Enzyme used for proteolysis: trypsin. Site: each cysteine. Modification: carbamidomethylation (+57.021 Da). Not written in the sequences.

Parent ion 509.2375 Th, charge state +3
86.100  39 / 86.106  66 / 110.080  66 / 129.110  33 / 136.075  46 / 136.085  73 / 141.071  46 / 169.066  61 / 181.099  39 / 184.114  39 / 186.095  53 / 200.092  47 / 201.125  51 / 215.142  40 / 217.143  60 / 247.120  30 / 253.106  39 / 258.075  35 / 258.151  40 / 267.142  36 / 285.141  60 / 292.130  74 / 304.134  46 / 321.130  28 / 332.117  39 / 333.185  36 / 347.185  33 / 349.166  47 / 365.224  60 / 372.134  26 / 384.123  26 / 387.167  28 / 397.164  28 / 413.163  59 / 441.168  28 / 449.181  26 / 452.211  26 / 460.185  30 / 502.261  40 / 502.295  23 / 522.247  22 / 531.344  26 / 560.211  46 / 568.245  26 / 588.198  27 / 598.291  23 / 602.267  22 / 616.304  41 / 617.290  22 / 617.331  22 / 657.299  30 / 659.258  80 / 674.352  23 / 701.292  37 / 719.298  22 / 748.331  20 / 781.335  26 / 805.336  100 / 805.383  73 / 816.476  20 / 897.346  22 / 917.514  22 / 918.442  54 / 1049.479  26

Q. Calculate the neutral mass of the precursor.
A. The neutral mass is 1524.691 Da, from (m/z − 1.00728) × 3.

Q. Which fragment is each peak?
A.
y3: 365.22
y4: 502.26
y5: 617.29
y6: 748.33
y7: 805.38
y8: 918.44
y9: 1049.48
y2-17: 201.13
y12-17^2+: 719.30
b2-17: 169.07
b3-17: 332.12
b4-17: 460.19
Y immonium: 136.08

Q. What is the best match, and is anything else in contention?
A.
- ANYQMIGMDHFAK 99%

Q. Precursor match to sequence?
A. The m/z should be 509.2357 in theory, so the error is +3.5 ppm.

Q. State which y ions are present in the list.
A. y3, y4, y5, y6, y7, y8 and y9.

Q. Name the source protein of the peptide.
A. Oxygen-independent coproporphyrinogen III oxidase (hemN, O25376, Helicobacter pylori), residues 282 to 294.